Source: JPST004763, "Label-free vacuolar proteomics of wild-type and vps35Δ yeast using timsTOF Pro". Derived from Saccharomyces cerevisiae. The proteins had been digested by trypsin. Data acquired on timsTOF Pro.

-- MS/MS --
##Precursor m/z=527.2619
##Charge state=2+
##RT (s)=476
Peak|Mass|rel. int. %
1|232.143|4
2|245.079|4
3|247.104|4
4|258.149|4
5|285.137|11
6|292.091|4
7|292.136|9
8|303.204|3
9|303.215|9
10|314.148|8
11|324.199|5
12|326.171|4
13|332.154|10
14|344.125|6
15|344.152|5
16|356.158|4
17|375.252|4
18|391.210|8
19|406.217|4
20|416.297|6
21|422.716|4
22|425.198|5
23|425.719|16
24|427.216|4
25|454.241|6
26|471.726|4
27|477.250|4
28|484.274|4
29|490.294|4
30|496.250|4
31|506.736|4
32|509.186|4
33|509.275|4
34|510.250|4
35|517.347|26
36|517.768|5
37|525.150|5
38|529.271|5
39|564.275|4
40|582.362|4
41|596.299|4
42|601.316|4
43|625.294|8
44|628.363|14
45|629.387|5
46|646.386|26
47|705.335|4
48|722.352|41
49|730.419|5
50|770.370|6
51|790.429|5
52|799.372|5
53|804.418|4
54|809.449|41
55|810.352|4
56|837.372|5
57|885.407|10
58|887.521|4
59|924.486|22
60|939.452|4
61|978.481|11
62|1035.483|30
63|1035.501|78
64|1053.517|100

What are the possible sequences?
EDYETLKR, probability 99%

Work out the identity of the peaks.
245.079: b2+
303.215: y2+
416.297: y3+
517.347: y4+
646.386: y5+
809.449: y6+
924.486: y7+
1053.517: prec+